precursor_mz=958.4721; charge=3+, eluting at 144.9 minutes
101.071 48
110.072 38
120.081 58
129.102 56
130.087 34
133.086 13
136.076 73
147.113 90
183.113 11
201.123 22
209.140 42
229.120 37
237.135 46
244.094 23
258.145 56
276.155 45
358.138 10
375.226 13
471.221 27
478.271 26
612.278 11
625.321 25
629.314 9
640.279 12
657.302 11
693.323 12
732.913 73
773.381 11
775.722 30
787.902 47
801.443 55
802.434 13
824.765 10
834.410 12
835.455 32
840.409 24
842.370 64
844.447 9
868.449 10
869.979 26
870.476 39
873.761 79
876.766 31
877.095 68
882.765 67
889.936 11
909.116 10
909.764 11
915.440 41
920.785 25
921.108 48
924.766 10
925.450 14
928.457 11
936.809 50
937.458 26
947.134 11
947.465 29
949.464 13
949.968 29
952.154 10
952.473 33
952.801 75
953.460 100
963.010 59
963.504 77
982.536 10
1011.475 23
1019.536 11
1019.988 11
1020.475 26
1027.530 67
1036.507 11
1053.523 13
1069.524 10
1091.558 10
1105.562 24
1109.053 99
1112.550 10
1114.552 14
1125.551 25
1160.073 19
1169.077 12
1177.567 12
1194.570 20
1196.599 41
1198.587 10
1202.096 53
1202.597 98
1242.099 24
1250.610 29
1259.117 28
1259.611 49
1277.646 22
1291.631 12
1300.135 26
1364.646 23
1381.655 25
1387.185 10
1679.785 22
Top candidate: IDQNWYEGEHHGRVGIFPISYVEK
Estimated confidence: very strong
Elemental formula: C132H189N35O38 | Monoisotopic mass: 2872.3933 Da | Intensity explained: 54% | Protein: Sorbin and SH3 domain-containing protein 2 (SORBS2, O94875) | Protein's organism: Homo sapiens | Measured neutral mass: 2872.394 Da | Order not shown by the fragments: G8-E9, G12-I16, P18-I19, S20-Y21
Annotation:
147.113  y_1
276.155  y_2
375.226  y_3
625.321  y_5
835.455  y_7
982.536  y_8
732.913  y_13++
801.443  y_14++
869.979  y_15++
963.010  y_17++
1027.530  y_18++
1109.053  y_19++
1202.096  y_20++
1259.117  y_21++
920.785  y_23+++
229.120  b_2
471.221  b_4
657.302  b_5
1019.988  b_17++
129.102  y_1-H2O
130.087  y_1-NH3
258.145  y_2-H2O
1250.610  y_21-NH3++
640.279  b_5-NH3
937.458  b_16-H2O++
1011.475  b_17-NH3++
1160.073  b_20-NH3++
201.123  a_2
952.473  prec-H2O+++
952.801  prec-NH3+++
244.094  int(DQ)
358.138  int(DQN)
101.071  imm. Q
110.072  imm. H
120.081  imm. F
136.076  imm. Y
870.476  y_15++ 13C
963.504  y_17++ 13C
1202.597  y_20++ 13C
1259.611  y_21++ 13C

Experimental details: The sample was taken from Homo sapiens. Sample conditions: method: Q Exactive, LC-MS/MS. The peptides result from digestion with trypsin. Fragmentation was carried out by HCD.